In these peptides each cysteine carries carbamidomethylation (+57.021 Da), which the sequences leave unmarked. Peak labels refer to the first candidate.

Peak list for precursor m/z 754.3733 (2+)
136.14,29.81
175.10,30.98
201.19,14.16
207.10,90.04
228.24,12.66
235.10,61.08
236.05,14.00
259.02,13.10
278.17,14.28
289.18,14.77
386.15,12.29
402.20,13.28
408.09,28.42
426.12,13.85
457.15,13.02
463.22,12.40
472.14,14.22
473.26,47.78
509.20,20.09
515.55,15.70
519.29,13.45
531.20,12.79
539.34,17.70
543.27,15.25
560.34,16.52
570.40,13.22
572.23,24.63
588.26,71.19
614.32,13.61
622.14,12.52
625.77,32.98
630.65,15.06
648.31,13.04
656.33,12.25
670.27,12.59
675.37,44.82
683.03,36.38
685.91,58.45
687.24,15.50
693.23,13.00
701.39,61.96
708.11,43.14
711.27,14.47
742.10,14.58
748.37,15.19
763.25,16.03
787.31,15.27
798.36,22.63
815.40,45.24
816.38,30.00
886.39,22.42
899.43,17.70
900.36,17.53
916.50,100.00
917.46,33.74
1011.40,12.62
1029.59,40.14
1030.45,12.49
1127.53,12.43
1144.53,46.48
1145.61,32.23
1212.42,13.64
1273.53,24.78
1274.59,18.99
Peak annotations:
175.10 y1+
402.20 y3+
473.26 y4+
588.26 y5+
701.39 y6+
815.40 y7+
916.50 y8+
1029.59 y9+
515.55 y9++
1144.53 y10+
1273.53 y11+
235.10 b2+
693.23 b6+
798.36 y7-NH3+
899.43 y8-NH3+
1127.53 y10-NH3+
675.37 b6-H2O+
207.10 a2+
136.14 imm Y
816.38 y7+ 13C
917.46 y8+ 13C
1030.45 y9+ 13C
1145.61 y10+ 13C
1274.59 y11+ 13C
Assignment: AYEDLTNLDAQVR - very high
PTMs: none
Theoretical neutral mass: 1506.7314 Da
Error: +0.4 ppm
Cleavages seen: 10 of 12

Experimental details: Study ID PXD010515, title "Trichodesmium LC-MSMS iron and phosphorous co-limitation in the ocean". Species: Trichodesmium erythraeum IMS101. Experimental condition: strain: IMS101. Proteolysis: trypsin. MS instrument: Orbitrap Fusion. Expect fragment mass errors of up to 0.5 m/z.